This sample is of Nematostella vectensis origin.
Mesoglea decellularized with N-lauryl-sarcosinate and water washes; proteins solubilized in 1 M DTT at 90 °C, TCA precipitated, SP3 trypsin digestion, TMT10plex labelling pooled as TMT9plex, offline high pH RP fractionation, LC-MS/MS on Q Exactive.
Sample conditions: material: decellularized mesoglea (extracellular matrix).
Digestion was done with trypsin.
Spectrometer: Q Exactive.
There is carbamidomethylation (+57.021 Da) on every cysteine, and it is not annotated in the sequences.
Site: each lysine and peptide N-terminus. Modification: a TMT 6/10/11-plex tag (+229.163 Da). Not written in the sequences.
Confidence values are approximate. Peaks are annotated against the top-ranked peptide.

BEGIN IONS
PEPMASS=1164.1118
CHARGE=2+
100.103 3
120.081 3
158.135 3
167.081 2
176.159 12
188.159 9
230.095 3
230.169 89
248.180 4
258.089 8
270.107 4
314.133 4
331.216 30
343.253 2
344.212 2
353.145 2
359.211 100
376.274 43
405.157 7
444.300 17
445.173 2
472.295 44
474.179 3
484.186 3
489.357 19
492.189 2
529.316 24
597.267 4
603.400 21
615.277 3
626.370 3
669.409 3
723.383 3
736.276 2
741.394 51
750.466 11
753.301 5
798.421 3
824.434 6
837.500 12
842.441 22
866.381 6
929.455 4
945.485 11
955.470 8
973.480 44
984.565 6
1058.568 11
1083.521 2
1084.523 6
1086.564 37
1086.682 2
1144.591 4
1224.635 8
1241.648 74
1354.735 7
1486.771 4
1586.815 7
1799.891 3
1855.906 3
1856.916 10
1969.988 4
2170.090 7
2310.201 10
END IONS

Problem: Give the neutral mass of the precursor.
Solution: It comes to 2326.209 Da, via (m/z − 1.00728) × 2.

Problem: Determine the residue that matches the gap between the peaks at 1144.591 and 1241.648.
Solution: The residue matching the gap of 97.057 is proline (P), residue mass 97.053.

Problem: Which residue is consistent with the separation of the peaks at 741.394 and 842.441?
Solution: The residue matching the gap of 101.047 is threonine (T), residue mass 101.048.

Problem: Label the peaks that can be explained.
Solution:
376.274  y1 +K
489.357  y2 +L
603.400  y3 +N
750.466  y4 +F
837.500  y5 +S
984.565  y6 +F
1144.591  y7 +C
1241.648  y8 +P
1354.735  y9 +I
1586.815  y11 +TM
1855.906  y14 +GPD
359.211  b1 +E
472.295  b2 +I
529.316  b3 +G
626.370  b4 +P
741.394  b5 +D
842.441  b6 +T
973.480  b7 +M
1086.564  b8 +I
723.383  b5-H2O
824.434  b6-H2O
955.470  b7-H2O
331.216  a1
444.300  a2
945.485  a7
1058.568  a8
230.095  internal PC-CO
258.089  internal PC
270.107  internal GPD
314.133  internal PDT
405.157  internal PCF
445.173  internal PDTM
492.189  internal PCFS
753.301  internal PCFSFN
120.081  immonium F
230.169  whole tag

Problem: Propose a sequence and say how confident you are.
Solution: EIGPDTMIPCFSFNLK
Est. probability: 99%
Alternative assignments: n/a